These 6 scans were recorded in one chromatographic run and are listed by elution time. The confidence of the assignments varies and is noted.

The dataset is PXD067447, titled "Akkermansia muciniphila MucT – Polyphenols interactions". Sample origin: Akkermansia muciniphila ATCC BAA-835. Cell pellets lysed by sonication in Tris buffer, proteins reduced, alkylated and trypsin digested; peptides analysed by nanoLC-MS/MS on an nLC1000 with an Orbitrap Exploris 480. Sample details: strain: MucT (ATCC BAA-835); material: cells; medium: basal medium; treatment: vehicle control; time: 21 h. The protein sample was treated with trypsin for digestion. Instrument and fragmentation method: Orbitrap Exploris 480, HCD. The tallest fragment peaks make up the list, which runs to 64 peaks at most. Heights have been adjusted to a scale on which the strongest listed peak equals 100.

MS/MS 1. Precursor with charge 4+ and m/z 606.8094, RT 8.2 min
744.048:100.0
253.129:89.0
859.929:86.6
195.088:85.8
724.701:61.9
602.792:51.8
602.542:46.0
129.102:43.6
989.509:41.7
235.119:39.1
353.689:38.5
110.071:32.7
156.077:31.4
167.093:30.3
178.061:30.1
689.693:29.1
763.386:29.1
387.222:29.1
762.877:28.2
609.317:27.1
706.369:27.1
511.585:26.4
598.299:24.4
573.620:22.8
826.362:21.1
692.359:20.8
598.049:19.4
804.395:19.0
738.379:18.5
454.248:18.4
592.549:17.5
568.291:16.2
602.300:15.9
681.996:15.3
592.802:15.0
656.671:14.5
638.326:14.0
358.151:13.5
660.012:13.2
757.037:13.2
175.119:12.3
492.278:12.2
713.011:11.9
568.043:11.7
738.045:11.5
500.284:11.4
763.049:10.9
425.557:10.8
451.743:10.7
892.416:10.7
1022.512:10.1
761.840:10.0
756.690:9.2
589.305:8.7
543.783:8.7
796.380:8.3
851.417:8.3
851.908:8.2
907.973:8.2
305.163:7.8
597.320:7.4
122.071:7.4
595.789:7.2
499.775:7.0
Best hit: none found
Observed mass: 2423.208 Da

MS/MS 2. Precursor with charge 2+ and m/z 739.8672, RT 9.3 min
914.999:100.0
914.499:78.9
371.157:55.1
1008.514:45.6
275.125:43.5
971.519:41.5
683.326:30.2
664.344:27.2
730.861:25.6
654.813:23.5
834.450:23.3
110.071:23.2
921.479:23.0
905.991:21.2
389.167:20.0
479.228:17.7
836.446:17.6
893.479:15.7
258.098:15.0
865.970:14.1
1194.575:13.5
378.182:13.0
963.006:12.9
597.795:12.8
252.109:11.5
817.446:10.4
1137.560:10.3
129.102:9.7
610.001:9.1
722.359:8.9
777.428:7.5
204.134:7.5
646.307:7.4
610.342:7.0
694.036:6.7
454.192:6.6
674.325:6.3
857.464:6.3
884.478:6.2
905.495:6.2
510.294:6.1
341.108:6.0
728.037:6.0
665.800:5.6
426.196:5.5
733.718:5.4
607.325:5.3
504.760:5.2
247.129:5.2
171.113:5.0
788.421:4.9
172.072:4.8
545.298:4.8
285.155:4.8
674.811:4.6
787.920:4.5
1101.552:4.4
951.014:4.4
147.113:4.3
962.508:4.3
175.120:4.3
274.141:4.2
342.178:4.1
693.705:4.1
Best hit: not identified
Observed mass: 1477.720 Da

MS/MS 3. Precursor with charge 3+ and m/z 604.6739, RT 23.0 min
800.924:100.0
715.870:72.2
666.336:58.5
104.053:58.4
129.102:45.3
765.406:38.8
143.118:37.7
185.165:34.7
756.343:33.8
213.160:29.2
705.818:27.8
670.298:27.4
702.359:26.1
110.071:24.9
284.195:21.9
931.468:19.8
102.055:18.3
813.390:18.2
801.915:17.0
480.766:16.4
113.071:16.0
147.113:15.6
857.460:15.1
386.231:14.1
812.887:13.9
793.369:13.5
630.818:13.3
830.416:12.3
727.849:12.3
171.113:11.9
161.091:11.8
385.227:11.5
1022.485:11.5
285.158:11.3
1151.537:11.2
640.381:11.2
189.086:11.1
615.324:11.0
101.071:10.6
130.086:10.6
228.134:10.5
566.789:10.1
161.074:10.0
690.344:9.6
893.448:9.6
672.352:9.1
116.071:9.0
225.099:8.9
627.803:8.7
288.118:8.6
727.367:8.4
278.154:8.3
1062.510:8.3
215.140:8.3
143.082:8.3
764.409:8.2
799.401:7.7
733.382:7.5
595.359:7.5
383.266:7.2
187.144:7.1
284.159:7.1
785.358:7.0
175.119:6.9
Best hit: unknown
Observed mass: 1811.000 Da

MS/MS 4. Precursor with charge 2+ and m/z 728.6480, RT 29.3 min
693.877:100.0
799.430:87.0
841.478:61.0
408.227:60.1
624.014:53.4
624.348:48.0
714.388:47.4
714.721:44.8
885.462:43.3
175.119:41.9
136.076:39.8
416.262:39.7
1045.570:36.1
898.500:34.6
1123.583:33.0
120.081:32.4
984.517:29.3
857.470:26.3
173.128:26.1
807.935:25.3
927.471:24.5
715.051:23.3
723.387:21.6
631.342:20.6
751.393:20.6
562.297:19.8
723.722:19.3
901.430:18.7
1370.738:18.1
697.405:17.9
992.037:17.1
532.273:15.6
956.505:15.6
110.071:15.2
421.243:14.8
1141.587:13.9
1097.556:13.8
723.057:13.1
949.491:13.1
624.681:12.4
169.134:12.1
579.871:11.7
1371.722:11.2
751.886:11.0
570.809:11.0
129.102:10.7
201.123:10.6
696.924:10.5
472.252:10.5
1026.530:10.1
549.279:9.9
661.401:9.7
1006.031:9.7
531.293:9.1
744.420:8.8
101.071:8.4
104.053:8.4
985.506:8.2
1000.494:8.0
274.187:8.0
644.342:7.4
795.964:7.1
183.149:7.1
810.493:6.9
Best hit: unidentified
Observed mass: 1455.281 Da
Several fragments fit a peptide of similar m/z: HKAPIKLITGVYAQSYGQDPLVEEVR, charge 4, m/z 728.65; its peaks: y(1) 175.119, y(2) 274.187, y(4) 532.273, y(5) 631.342, y(6) 744.420, y(7) 841.478, y(8) 956.505, y(10) 1141.587

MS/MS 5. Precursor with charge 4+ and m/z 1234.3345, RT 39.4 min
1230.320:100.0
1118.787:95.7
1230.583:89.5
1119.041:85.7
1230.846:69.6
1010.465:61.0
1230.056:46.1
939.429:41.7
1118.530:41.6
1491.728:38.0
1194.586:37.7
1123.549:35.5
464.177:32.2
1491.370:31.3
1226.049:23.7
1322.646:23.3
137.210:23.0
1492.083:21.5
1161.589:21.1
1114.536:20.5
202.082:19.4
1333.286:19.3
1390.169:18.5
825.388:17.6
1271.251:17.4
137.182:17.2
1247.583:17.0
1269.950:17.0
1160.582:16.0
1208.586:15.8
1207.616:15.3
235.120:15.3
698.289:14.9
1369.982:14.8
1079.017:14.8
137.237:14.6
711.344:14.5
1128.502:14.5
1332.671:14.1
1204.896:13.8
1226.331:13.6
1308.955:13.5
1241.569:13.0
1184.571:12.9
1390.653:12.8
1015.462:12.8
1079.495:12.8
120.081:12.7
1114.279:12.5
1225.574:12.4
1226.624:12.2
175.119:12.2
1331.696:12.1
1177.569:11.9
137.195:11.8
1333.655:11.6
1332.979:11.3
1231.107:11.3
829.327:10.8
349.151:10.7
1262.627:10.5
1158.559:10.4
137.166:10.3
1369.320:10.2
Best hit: not identified
Observed mass: 4933.309 Da

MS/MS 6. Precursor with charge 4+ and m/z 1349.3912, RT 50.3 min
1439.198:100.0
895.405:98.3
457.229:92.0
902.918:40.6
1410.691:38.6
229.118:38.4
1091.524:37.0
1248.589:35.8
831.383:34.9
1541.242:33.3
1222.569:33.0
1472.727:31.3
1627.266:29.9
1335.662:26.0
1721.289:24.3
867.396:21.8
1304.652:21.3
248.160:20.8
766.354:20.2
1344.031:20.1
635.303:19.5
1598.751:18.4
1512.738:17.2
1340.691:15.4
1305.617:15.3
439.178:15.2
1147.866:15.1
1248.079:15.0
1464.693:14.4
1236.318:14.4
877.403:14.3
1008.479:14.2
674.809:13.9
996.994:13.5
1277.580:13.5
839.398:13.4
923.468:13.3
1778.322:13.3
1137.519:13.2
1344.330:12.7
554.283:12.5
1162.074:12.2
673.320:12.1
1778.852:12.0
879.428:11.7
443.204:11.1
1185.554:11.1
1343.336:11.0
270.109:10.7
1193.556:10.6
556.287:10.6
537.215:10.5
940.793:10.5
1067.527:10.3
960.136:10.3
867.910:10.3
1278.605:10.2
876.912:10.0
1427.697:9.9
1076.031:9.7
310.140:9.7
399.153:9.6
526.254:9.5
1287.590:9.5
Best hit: unidentified
Observed mass: 5393.536 Da